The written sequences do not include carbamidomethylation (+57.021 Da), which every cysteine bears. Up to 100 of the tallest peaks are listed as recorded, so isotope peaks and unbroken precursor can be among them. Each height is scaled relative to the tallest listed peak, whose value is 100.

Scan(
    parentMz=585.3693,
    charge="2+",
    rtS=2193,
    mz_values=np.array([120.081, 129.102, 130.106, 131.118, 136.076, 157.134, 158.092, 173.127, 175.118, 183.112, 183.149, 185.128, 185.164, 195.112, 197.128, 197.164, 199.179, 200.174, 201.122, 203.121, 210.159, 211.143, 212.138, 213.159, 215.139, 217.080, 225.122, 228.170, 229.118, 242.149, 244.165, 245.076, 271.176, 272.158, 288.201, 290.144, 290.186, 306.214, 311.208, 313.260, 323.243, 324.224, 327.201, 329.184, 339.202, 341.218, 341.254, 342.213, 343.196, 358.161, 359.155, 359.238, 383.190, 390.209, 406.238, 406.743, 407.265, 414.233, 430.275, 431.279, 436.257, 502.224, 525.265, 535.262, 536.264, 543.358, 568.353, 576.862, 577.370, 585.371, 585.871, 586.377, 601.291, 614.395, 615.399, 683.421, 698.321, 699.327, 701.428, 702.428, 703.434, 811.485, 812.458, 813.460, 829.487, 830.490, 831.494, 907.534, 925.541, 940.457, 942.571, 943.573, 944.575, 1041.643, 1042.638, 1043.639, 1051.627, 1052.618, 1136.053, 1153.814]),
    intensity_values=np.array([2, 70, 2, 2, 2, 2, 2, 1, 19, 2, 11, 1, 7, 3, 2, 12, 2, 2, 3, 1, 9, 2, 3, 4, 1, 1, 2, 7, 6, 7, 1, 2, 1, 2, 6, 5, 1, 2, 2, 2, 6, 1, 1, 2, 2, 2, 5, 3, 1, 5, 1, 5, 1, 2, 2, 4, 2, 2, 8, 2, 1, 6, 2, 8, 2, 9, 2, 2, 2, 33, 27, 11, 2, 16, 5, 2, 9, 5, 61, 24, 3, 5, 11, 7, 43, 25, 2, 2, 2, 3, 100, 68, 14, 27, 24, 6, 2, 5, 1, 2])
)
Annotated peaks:
- 942.571: y9
- 943.573: y9 isotope
- 701.428: y7
- 829.487: y8
- 585.371: prec 2+
- 585.871: prec 2+ isotope
- 1041.643: y10
- 830.490: y8 isotope
- 702.428: y7 isotope
- 1042.638: y10 isotope
- 175.118: y1
- 614.395: y6
- 944.575: y9 2nd isotope
- 812.458: y8-NH3
- 586.377: prec 2+ 2nd isotope
- 543.358: y5
- 210.159: b2-H2O
- 430.275: y4
- 228.170: b2
- 813.460: y8-NH3 isotope
- 185.164: int. VL-CO
- 242.149: int. LQ
- 1043.639: y10 2nd isotope
- 323.243: b3-H2O
- 288.201: y2
- 615.399: y6 isotope
- 341.254: b3
- 359.238: y3
- 213.159: int. VL
- 342.213: y3-NH3
- 703.434: y7 2nd isotope
- 831.494: y8 2nd isotope
- 211.143: b2-NH3
- 158.092: y1-NH3
- 576.862: prec-NH3 2+
- 200.174: a2
- 683.421: y7-H2O
- 431.279: y4 isotope
- 313.260: a3
- 157.134: int. AL-CO
- 406.238: y8-H2O 2+
- 341.218: int. VLQ
- 925.541: y9-NH3
- 272.158: int. SAL
- 343.196: int. SALA
- 271.176: y2-NH3
- 327.201: int. ALAA
- 324.224: b3-NH3
- 185.128: int. AL
Likeliest peptide: KVLQSALAAIR - 0.99
Mods: none; Molecular formula: C52H96N16O14; Precursor mass error: -4.4 ppm; Backbone bonds with an ion: 10 of 10; From protein: Interleukin enhancer-binding factor 2 (ILF2, Q12905); Protein's organism: Homo sapiens

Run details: In terms of species, the sample is from Homo sapiens. MS/MS fragmentation: HCD.